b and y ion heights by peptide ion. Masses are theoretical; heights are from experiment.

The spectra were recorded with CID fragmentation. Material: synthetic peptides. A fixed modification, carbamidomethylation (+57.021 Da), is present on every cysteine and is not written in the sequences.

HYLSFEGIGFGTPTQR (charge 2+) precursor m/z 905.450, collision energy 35
BEGIN PEAKS
(1672.833, 60) = y15+
(1635.780, 50) = b15+
(1509.770, 709) = y14+
(1507.722, 10) = b14+
(1396.686, 500) = y13+
(1309.621, 480) = b12+
(1208.573, 90) = b11+
(1162.585, 340) = y11+
(1151.552, 300) = b10+
(1033.542, 659) = y10+
(1004.484, 160) = b9+
(976.521, 150) = y9+
(947.462, 539) = b8+
(863.437, 999) = y8+
(836.920, 50) = y15++
(834.378, 160) = b7+
(818.394, 20) = b15++
(806.416, 240) = y7+
(777.357, 370) = b6+
(698.846, 10) = y13++
(659.347, 460) = y6+
(648.314, 80) = b5+
(602.326, 130) = y5+
(517.275, 20) = y10++
(502.745, 110) = b9++
(501.278, 480) = y4+
(414.214, 90) = b3+
(404.225, 10) = y3+
(303.178, 10) = y2+
(301.130, 270) = b2+
END PEAKS

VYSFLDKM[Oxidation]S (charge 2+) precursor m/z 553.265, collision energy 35
BEGIN PEAKS
(1006.455, 40) = y8+
(1000.481, 40) = b8+
(853.445, 280) = b7+
(843.392, 999) = y7+
(756.360, 190) = y6+
(725.350, 70) = b6+
(610.324, 120) = b5+
(609.291, 210) = y5+
(503.731, 100) = y8++
(500.744, 430) = b8++
(497.239, 200) = b4+
(496.207, 290) = y4+
(427.226, 20) = b7++
(422.199, 40) = y7++
(381.180, 90) = y3+
(378.683, 20) = y6++
(350.171, 110) = b3+
(263.139, 370) = b2+
(253.085, 90) = y2+
END PEAKS

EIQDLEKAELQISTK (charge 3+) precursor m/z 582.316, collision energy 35
BEGIN PEAKS
(1056.521, 20) = b9+
(927.478, 10) = b8+
(889.499, 60) = y8+
(818.462, 180) = y7+
(799.917, 10) = b14++
(751.907, 480) = y13++
(749.393, 40) = b13++
(728.346, 30) = b6+
(705.877, 60) = b12++
(689.419, 709) = y6+
(687.877, 999) = y12++
(649.335, 60) = b11++
(630.364, 180) = y11++
(599.304, 10) = b5+
(576.335, 519) = y5+
(573.822, 629) = y10++
(528.764, 80) = b9++
(509.301, 460) = y9++
(486.219, 20) = b4+
(464.243, 30) = b8++
(448.277, 430) = y4+
(445.253, 60) = y8++
(409.735, 90) = y7++
(371.193, 30) = b3+
(345.213, 170) = y6++
(335.193, 360) = y3+
(288.671, 60) = y5++
(248.160, 160) = y2+
(243.134, 50) = b2+
END PEAKS

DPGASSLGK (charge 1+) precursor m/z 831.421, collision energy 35
BEGIN PEAKS
(716.394, 999) = y8+
(685.315, 40) = b8+
(628.294, 40) = b7+
(619.341, 80) = y7+
(562.320, 10) = y6+
(491.282, 20) = y5+
END PEAKS

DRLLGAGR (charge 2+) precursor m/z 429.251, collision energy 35
BEGIN PEAKS
(683.383, 50) = b7+
(626.362, 30) = b6+
(586.367, 100) = y6+
(498.303, 20) = b4+
(473.283, 60) = y5+
(371.738, 999) = y7++
(360.199, 70) = y4+
(293.687, 10) = y6++
(272.135, 30) = b2+
(175.119, 20) = y1+
END PEAKS

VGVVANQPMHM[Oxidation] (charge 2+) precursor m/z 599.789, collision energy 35
BEGIN PEAKS
(1033.525, 70) = b10+
(943.412, 200) = y8+
(896.466, 30) = b9+
(844.344, 529) = y7+
(773.307, 430) = y6+
(668.373, 180) = b7+
(659.264, 70) = y5+
(550.255, 30) = y10++
(540.314, 60) = b6+
(531.205, 999) = y4+
(521.744, 90) = y9++
(517.266, 50) = b10++
(472.210, 110) = y8++
(434.153, 30) = y3+
(426.271, 90) = b5+
(387.157, 10) = y6++
(355.234, 70) = b4+
(303.112, 60) = y2+
(256.166, 140) = b3+
END PEAKS

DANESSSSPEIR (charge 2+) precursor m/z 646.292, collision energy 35
BEGIN PEAKS
(1117.464, 111) = b11+
(1105.512, 12) = y10+
(1004.380, 37) = b10+
(991.469, 148) = y9+
(875.338, 25) = b9+
(862.427, 777) = y8+
(778.285, 284) = b8+
(775.394, 518) = y7+
(691.253, 99) = b7+
(688.362, 481) = y6+
(604.221, 185) = b6+
(601.330, 493) = y5+
(588.778, 592) = y11++
(553.260, 247) = y10++
(517.189, 210) = b5+
(514.298, 999) = y4+
(496.238, 37) = y9++
(431.717, 25) = y8++
(430.157, 308) = b4+
(417.246, 25) = y3+
(301.114, 62) = b3+
(288.203, 62) = y2+
END PEAKS